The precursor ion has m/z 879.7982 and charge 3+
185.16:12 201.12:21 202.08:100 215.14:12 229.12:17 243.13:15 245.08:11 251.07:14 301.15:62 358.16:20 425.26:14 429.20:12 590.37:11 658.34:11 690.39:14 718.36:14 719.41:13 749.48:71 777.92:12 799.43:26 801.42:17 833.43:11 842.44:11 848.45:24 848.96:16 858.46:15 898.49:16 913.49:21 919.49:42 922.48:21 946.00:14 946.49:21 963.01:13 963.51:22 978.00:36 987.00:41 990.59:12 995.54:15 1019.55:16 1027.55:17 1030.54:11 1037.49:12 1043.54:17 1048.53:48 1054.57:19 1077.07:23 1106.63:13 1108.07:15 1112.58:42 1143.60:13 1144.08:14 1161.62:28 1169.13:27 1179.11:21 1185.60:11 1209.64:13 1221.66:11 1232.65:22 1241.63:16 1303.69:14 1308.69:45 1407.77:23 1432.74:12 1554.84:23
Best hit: SNVLADIELQFVSDELDPVKHLR (0.99)
Modifications: none
Molecular formula: C117H189N31O38
Theoretical neutral mass: 2636.3810 Da
Share of listed intensity explained: 42%
Cleavages seen: 14 of 22
Precursor neutral mass: 2636.373 Da
Order not fixed by the main ion series: S1-N2, L9-Q10, E15-D17, P18-K20, H21-R23
Matched peaks: b2 (202.08), b3 (301.15), internal DIE (358.16), y3 (425.26), internal ADIE (429.20), y6 (749.48), y13^2+ (777.92), y14-17^2+ (833.43), y15^2+ (898.49), y16^2+ (963.01), y16^2+ 13C (963.51), y17^2+ (1019.55), y18^2+ (1077.07), y9 (1106.63), y19^2+ (1112.58), y20^2+ (1169.13), y10 (1221.66), y11 (1308.69), y12 (1407.77), y13 (1554.84)

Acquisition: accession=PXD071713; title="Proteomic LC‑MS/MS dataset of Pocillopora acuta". The origin of the sample is Pocillopora acuta. Proteins were proteolysed with trypsin. Precursors were fragmented using HCD; instrument: Q Exactive HF.